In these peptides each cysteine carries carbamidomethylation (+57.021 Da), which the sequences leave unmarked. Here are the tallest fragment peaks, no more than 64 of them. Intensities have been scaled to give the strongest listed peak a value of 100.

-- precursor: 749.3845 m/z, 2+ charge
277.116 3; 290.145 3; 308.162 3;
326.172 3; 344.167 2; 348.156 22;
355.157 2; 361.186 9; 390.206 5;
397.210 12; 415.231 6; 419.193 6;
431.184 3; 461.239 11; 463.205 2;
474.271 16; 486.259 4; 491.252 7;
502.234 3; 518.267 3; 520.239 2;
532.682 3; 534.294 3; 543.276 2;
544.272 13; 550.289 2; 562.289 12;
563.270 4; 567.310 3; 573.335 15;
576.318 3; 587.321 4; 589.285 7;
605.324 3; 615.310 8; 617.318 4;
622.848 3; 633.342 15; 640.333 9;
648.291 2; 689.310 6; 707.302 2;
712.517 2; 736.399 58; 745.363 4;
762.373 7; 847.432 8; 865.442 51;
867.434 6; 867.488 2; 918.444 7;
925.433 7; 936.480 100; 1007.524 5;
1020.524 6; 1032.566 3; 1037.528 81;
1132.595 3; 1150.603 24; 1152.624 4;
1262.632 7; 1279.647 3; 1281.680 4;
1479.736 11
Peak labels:
290.145: y(2)+
361.186: y(3)+
474.271: y(4)+
573.335: y(5)+
736.399: y(6)+
865.442: y(7)+
936.480: y(8)+
1037.528: y(9)+
1150.603: y(10)+
1279.647: y(11)+
640.333: y(11)++
348.156: b(3)+
461.239: b(4)+
562.289: b(5)+
762.373: b(7)+
925.433: b(8)+
847.432: y(7)-H2O+
1132.595: y(10)-H2O+
1262.632: y(11)-NH3+
544.272: b(5)-H2O+
615.310: b(6)-H2O+
534.294: a(5)+
390.206: FEL internal
491.252: FELT internal
Candidate peptides:
1. AFELTAEYVIADR: firm
Modified residues: none
Elemental formula: C68H104N16O22
Precursor mass error: +2.2 ppm
Share of listed intensity explained: 74%
Cleavages seen: 10 of 12
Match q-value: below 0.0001
Residues whose order the peaks leave open: A1-F2, D12-R13

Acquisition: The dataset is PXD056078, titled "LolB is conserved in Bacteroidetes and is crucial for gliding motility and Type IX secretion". The sample was prepared from Flavobacterium johnsoniae. Digest: trypsin. The data come from timsTOF Pro.